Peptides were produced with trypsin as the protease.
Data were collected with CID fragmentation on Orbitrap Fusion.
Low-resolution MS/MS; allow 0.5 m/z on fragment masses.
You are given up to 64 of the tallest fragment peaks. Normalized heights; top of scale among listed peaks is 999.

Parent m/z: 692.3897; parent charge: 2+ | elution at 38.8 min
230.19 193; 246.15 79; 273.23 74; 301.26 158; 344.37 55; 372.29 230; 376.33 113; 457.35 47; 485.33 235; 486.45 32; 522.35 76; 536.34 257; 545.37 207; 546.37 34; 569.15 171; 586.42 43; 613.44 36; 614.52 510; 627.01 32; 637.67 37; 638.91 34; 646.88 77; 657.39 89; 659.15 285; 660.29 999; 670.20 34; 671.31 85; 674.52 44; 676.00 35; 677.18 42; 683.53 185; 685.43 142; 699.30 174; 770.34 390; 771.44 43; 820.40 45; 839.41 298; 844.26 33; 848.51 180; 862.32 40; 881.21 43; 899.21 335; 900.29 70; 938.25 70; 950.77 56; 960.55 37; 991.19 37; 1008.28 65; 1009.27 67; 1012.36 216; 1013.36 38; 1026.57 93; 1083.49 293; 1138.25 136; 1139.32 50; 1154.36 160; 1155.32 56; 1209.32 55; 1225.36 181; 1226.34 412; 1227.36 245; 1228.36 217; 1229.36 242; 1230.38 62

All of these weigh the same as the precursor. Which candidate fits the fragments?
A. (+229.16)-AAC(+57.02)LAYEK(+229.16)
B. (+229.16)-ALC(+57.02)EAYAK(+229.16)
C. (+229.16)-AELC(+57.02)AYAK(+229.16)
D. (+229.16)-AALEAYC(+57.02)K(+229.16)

Candidate D. For the b and y ions, the match counts are 6 for A, 5 for B, 4 for C and 14 for D.

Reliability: 0.99
Assignments: 376.33 y(1), 536.34 y(2), 699.30 y(3), 770.34 y(4), 899.21 y(5), 1012.36 y(6), 1083.49 y(7), 301.26 b(1), 372.29 b(2), 485.33 b(3), 614.52 b(4), 685.43 b(5), 848.51 b(6), 273.23 a(1), 344.37 a(2), 457.35 a(3), 586.42 a(4), 657.39 a(5), 820.40 a(6), 683.53 precursor-H2O++, 486.45 b(3) 13C, 771.44 y(4) 13C, 900.29 y(5) 13C, 1013.36 y(6) 13C